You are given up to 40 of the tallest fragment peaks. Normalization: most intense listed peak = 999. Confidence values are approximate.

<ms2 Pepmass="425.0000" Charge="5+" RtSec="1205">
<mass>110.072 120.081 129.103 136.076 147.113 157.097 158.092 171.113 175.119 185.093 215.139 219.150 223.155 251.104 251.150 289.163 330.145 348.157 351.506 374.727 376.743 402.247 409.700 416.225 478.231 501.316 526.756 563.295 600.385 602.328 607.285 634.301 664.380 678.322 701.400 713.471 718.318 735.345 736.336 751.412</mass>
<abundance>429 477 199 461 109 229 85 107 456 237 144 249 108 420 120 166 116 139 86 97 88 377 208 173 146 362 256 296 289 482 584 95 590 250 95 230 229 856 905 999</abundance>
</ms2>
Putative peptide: DYLNHNPTNPHWADRDR
Confidence: 90%
Formula: C91H129N31O29
Theoretical neutral mass: 2119.9572 Da
Intensity explained: 30%
Bond coverage: 5 of 16
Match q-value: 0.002
Order taken from the database: D1-P7, T8-N9, W12-D16
Matched peaks: 110.072 H immonium; 136.076 Y immonium; 158.092 y1-NH3; 175.119 y1; 251.104 a2; 351.506 y8 3+; 409.700 y6 2+; 478.231 y7 2+; 526.756 y8 2+; 634.301 y10 2+; 736.336 b12-H2O 2+

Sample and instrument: Proteins were cut into peptides with trypsin. The spectra come from Orbitrap Fusion Lumos, and fragmentation was by HCD.